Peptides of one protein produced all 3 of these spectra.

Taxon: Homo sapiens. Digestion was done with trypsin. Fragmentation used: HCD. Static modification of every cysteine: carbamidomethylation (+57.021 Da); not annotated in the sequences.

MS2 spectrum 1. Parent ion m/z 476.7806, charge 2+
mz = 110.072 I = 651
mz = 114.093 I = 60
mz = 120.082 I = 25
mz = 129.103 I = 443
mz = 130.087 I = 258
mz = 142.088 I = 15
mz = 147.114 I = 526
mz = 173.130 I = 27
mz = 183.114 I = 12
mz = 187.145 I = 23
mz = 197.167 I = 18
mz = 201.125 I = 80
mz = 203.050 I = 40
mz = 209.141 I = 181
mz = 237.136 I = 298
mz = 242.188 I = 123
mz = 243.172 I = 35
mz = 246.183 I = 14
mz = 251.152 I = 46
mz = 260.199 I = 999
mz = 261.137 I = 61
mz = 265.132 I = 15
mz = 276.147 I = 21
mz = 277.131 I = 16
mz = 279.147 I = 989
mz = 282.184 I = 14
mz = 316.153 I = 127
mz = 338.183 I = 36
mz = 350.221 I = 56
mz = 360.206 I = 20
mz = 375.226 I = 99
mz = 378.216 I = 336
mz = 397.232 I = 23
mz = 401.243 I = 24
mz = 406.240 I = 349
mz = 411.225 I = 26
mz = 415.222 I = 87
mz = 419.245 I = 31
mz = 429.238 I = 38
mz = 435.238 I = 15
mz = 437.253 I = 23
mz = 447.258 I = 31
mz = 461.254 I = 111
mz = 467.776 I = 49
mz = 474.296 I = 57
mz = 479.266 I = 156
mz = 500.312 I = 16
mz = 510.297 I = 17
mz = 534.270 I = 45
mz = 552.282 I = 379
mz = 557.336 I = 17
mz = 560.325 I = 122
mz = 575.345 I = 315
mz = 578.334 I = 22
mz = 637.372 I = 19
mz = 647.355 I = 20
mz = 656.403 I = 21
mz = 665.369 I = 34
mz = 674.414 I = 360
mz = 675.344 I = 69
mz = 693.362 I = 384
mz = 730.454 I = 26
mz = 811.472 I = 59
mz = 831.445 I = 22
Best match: (+42.01)-VHVTVDLK (confidence 0.99)
Peak annotations:
mz = 110.072 I = 651 assignment = imm. H
mz = 114.093 I = 60 assignment = a1
mz = 120.082 I = 25 assignment = ?
mz = 129.103 I = 443 assignment = y1-H2O
mz = 130.087 I = 258 assignment = y1-NH3
mz = 142.088 I = 15 assignment = b1
mz = 147.114 I = 526 assignment = y1
mz = 173.130 I = 27 assignment = VT-CO internal
mz = 183.114 I = 12 assignment = VT-H2O internal
mz = 187.145 I = 23 assignment = ?
mz = 197.167 I = 18 assignment = ?
mz = 201.125 I = 80 assignment = VT internal
mz = 203.050 I = 40 assignment = ?
mz = 209.141 I = 181 assignment = HV-CO internal
mz = 237.136 I = 298 assignment = HV internal
mz = 242.188 I = 123 assignment = y2-H2O
mz = 243.172 I = 35 assignment = y2-NH3
mz = 246.183 I = 14 assignment = ?
mz = 251.152 I = 46 assignment = a2
mz = 260.199 I = 999 assignment = y2
mz = 261.137 I = 61 assignment = b2-H2O
mz = 265.132 I = 15 assignment = ?
mz = 276.147 I = 21 assignment = ?
mz = 277.131 I = 16 assignment = ?
mz = 279.147 I = 989 assignment = b2
mz = 282.184 I = 14 assignment = ?
mz = 316.153 I = 127 assignment = TVD internal
mz = 338.183 I = 36 assignment = b6-H2O++
mz = 350.221 I = 56 assignment = a3
mz = 360.206 I = 20 assignment = b3-H2O
mz = 375.226 I = 99 assignment = y3
mz = 378.216 I = 336 assignment = b3
mz = 397.232 I = 23 assignment = y7-H2O++
mz = 401.243 I = 24 assignment = ?
mz = 406.240 I = 349 assignment = y7++
mz = 411.225 I = 26 assignment = ?
mz = 415.222 I = 87 assignment = VTVD internal
mz = 419.245 I = 31 assignment = ?
mz = 429.238 I = 38 assignment = TVDL internal
mz = 435.238 I = 15 assignment = ?
mz = 437.253 I = 23 assignment = HVTV internal
mz = 447.258 I = 31 assignment = ?
mz = 461.254 I = 111 assignment = b4-H2O
mz = 467.776 I = 49 assignment = parent-H2O++
mz = 474.296 I = 57 assignment = y4
mz = 479.266 I = 156 assignment = b4
mz = 500.312 I = 16 assignment = ?
mz = 510.297 I = 17 assignment = ?
mz = 534.270 I = 45 assignment = ?
mz = 552.282 I = 379 assignment = ?
mz = 557.336 I = 17 assignment = y5-H2O
mz = 560.325 I = 122 assignment = b5-H2O
mz = 575.345 I = 315 assignment = y5
mz = 578.334 I = 22 assignment = b5
mz = 637.372 I = 19 assignment = ?
mz = 647.355 I = 20 assignment = ?
mz = 656.403 I = 21 assignment = y6-H2O
mz = 665.369 I = 34 assignment = a6
mz = 674.414 I = 360 assignment = y6
mz = 675.344 I = 69 assignment = b6-H2O
mz = 693.362 I = 384 assignment = b6
mz = 730.454 I = 26 assignment = ?
mz = 811.472 I = 59 assignment = y7
mz = 831.445 I = 22 assignment = ?

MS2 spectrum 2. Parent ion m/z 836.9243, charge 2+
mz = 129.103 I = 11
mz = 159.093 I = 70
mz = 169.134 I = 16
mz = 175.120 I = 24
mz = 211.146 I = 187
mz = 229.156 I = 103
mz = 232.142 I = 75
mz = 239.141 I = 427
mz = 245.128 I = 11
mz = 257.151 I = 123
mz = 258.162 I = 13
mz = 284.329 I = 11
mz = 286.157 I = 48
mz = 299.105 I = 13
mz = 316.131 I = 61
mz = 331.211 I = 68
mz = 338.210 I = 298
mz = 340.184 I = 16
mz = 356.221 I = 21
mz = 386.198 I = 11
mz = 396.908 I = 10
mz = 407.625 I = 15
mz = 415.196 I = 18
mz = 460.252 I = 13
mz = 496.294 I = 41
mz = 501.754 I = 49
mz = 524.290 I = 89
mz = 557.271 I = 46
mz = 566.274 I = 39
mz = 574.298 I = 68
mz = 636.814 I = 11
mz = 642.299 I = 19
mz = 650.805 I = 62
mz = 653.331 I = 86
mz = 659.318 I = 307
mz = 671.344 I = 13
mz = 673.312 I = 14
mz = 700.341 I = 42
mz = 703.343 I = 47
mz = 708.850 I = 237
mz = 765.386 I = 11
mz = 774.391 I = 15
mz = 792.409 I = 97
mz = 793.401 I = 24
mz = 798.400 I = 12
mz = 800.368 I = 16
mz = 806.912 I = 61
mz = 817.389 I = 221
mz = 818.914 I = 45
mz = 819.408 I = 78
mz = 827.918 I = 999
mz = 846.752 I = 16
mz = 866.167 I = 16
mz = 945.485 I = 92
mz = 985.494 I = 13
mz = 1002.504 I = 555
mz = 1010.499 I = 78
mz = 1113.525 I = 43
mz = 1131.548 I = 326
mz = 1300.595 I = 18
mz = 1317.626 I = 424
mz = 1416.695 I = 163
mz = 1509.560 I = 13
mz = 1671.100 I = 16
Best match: (+42.01)-TIVWEGKNENEVGR (confidence 0.99)
Peak annotations:
mz = 129.103 I = 11 assignment = ?
mz = 159.093 I = 70 assignment = imm. W
mz = 169.134 I = 16 assignment = ?
mz = 175.120 I = 24 assignment = y1
mz = 211.146 I = 187 assignment = ?
mz = 229.156 I = 103 assignment = a2
mz = 232.142 I = 75 assignment = y2
mz = 239.141 I = 427 assignment = b2-H2O
mz = 245.128 I = 11 assignment = ?
mz = 257.151 I = 123 assignment = b2
mz = 258.162 I = 13 assignment = VW-CO internal
mz = 284.329 I = 11 assignment = ?
mz = 286.157 I = 48 assignment = VW internal
mz = 299.105 I = 13 assignment = ?
mz = 316.131 I = 61 assignment = WE internal
mz = 331.211 I = 68 assignment = y3
mz = 338.210 I = 298 assignment = b3-H2O
mz = 340.184 I = 16 assignment = ?
mz = 356.221 I = 21 assignment = b3
mz = 386.198 I = 11 assignment = ?
mz = 396.908 I = 10 assignment = ?
mz = 407.625 I = 15 assignment = ?
mz = 415.196 I = 18 assignment = ?
mz = 460.252 I = 13 assignment = y4
mz = 496.294 I = 41 assignment = ?
mz = 501.754 I = 49 assignment = y9++
mz = 524.290 I = 89 assignment = b4-H2O
mz = 557.271 I = 46 assignment = y5-NH3
mz = 566.274 I = 39 assignment = y10++
mz = 574.298 I = 68 assignment = y5
mz = 636.814 I = 11 assignment = ?
mz = 642.299 I = 19 assignment = ?
mz = 650.805 I = 62 assignment = y11-NH3++
mz = 653.331 I = 86 assignment = b5-H2O
mz = 659.318 I = 307 assignment = y11++
mz = 671.344 I = 13 assignment = b5
mz = 673.312 I = 14 assignment = ?
mz = 700.341 I = 42 assignment = y12-NH3++
mz = 703.343 I = 47 assignment = y6
mz = 708.850 I = 237 assignment = y12++
mz = 765.386 I = 11 assignment = y13++
mz = 774.391 I = 15 assignment = ?
mz = 792.409 I = 97 assignment = ?
mz = 793.401 I = 24 assignment = ?
mz = 798.400 I = 12 assignment = ?
mz = 800.368 I = 16 assignment = ?
mz = 806.912 I = 61 assignment = ?
mz = 817.389 I = 221 assignment = y7
mz = 818.914 I = 45 assignment = ?
mz = 819.408 I = 78 assignment = ?
mz = 827.918 I = 999 assignment = parent-H2O++
mz = 846.752 I = 16 assignment = ?
mz = 866.167 I = 16 assignment = ?
mz = 945.485 I = 92 assignment = y8
mz = 985.494 I = 13 assignment = ?
mz = 1002.504 I = 555 assignment = y9
mz = 1010.499 I = 78 assignment = ?
mz = 1113.525 I = 43 assignment = y10-H2O
mz = 1131.548 I = 326 assignment = y10
mz = 1300.595 I = 18 assignment = y11-NH3
mz = 1317.626 I = 424 assignment = y11
mz = 1416.695 I = 163 assignment = y12
mz = 1509.560 I = 13 assignment = ?
mz = 1671.100 I = 16 assignment = ?

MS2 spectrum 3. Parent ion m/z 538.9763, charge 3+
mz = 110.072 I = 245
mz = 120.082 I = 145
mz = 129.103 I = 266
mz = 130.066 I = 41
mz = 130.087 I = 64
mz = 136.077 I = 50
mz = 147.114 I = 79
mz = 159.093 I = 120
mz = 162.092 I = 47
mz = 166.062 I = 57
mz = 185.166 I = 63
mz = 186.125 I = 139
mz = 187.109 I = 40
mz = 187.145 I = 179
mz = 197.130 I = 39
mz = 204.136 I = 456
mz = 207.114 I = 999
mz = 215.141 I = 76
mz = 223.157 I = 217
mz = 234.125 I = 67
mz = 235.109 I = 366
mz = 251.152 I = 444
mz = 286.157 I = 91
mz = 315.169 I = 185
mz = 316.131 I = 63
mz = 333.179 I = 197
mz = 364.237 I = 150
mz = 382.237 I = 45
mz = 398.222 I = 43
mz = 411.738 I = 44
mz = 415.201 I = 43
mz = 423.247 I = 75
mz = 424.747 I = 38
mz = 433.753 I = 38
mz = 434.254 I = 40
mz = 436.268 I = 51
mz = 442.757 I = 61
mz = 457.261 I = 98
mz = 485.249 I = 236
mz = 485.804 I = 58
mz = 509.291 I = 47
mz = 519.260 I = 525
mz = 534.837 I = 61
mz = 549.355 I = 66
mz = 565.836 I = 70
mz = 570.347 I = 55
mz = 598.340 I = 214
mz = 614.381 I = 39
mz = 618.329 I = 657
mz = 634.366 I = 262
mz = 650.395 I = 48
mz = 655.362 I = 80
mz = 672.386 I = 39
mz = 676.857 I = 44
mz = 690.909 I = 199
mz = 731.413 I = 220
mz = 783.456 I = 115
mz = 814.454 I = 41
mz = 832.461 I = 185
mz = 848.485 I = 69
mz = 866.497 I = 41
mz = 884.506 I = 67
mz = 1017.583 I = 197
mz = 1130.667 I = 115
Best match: SFLHIGKTIVWEGK (confidence 0.99)
Peak annotations:
mz = 110.072 I = 245 assignment = imm. H
mz = 120.082 I = 145 assignment = imm. F
mz = 129.103 I = 266 assignment = y1-H2O
mz = 130.066 I = 41 assignment = ?
mz = 130.087 I = 64 assignment = y1-NH3
mz = 136.077 I = 50 assignment = ?
mz = 147.114 I = 79 assignment = y1
mz = 159.093 I = 120 assignment = imm. W
mz = 162.092 I = 47 assignment = ?
mz = 166.062 I = 57 assignment = ?
mz = 185.166 I = 63 assignment = ?
mz = 186.125 I = 139 assignment = y2-H2O
mz = 187.109 I = 40 assignment = y2-NH3
mz = 187.145 I = 179 assignment = TI-CO internal
mz = 197.130 I = 39 assignment = TI-H2O internal
mz = 204.136 I = 456 assignment = y2
mz = 207.114 I = 999 assignment = a2
mz = 215.141 I = 76 assignment = TI internal
mz = 223.157 I = 217 assignment = LH-CO internal
mz = 234.125 I = 67 assignment = b4-H2O++
mz = 235.109 I = 366 assignment = b2
mz = 251.152 I = 444 assignment = LH internal
mz = 286.157 I = 91 assignment = VW internal
mz = 315.169 I = 185 assignment = y3-H2O
mz = 316.131 I = 63 assignment = WE internal
mz = 333.179 I = 197 assignment = y3
mz = 364.237 I = 150 assignment = LHI internal
mz = 382.237 I = 45 assignment = ?
mz = 398.222 I = 43 assignment = FLH internal
mz = 411.738 I = 44 assignment = ?
mz = 415.201 I = 43 assignment = VWE internal
mz = 423.247 I = 75 assignment = y11+++
mz = 424.747 I = 38 assignment = ?
mz = 433.753 I = 38 assignment = b8-H2O++
mz = 434.254 I = 40 assignment = b8-H2O++ isotope
mz = 436.268 I = 51 assignment = HIGK internal
mz = 442.757 I = 61 assignment = b8++
mz = 457.261 I = 98 assignment = ?
mz = 485.249 I = 236 assignment = ?
mz = 485.804 I = 58 assignment = ?
mz = 509.291 I = 47 assignment = y9++
mz = 519.260 I = 525 assignment = y4
mz = 534.837 I = 61 assignment = ?
mz = 549.355 I = 66 assignment = ?
mz = 565.836 I = 70 assignment = y10++
mz = 570.347 I = 55 assignment = a5
mz = 598.340 I = 214 assignment = b5
mz = 614.381 I = 39 assignment = ?
mz = 618.329 I = 657 assignment = y5
mz = 634.366 I = 262 assignment = y11++
mz = 650.395 I = 48 assignment = ?
mz = 655.362 I = 80 assignment = b6
mz = 672.386 I = 39 assignment = ?
mz = 676.857 I = 44 assignment = ?
mz = 690.909 I = 199 assignment = y12++
mz = 731.413 I = 220 assignment = y6
mz = 783.456 I = 115 assignment = b7
mz = 814.454 I = 41 assignment = y7-H2O
mz = 832.461 I = 185 assignment = y7
mz = 848.485 I = 69 assignment = ?
mz = 866.497 I = 41 assignment = b8-H2O
mz = 884.506 I = 67 assignment = b8
mz = 1017.583 I = 197 assignment = y9
mz = 1130.667 I = 115 assignment = y10

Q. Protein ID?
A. GDP-mannose 4,6 dehydratase (GMDS, O60547).

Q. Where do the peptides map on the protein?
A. SFLHIGKTIVWEGK (288-301), TIVWEGKNENEVGR (295-308), VHVTVDLK (315-322).

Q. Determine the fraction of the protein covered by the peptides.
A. 29 of 372 amino acid residues (8%).